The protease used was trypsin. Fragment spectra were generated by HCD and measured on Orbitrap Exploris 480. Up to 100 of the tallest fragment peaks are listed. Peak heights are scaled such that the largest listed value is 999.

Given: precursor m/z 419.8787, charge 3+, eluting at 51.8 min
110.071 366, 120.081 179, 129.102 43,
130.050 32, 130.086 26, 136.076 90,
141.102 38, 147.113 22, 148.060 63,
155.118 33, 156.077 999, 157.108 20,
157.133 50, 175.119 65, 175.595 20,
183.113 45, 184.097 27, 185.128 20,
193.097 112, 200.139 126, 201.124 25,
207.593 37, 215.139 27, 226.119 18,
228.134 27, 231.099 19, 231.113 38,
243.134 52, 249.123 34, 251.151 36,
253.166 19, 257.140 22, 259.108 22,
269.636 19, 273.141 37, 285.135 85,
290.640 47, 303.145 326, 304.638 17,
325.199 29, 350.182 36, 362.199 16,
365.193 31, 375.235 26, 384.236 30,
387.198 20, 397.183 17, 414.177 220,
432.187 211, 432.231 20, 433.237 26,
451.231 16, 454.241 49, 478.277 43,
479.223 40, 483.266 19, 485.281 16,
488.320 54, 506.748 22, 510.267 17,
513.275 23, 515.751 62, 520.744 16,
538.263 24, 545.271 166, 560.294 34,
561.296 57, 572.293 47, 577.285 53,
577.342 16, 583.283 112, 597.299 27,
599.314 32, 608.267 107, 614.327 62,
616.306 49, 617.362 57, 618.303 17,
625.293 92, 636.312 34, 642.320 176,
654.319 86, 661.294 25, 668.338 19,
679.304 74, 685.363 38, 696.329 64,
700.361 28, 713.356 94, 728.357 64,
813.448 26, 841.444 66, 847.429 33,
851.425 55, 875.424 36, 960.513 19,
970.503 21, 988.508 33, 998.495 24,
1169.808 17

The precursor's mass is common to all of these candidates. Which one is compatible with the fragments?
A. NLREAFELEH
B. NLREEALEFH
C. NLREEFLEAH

B, NLREEALEFH.

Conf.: very high
Identified fragments: y1 (156.08), imm(H) (110.07), y2 (303.15), y3-H2O (414.18), y3 (432.19), imm(F) (120.08), b5 (642.32), y4 (545.27), a2 (200.14), b6 (713.36), b5-NH3 (625.29), y2-H2O (285.14), b6-NH3 (696.33), y8++ (515.75), a5 (614.33), internal-LE (243.13), internal-AL-CO (157.13), y5 (616.31), y9++ (572.29), a6 (685.36), y4++ (273.14), y3-H2O++ (207.59), b3 (384.24), internal-LE-CO (215.14), b2 (228.13), b4 (513.28), b4++ (257.14), y8-H2O++ (506.75), internal-AL (185.13), a4 (485.28)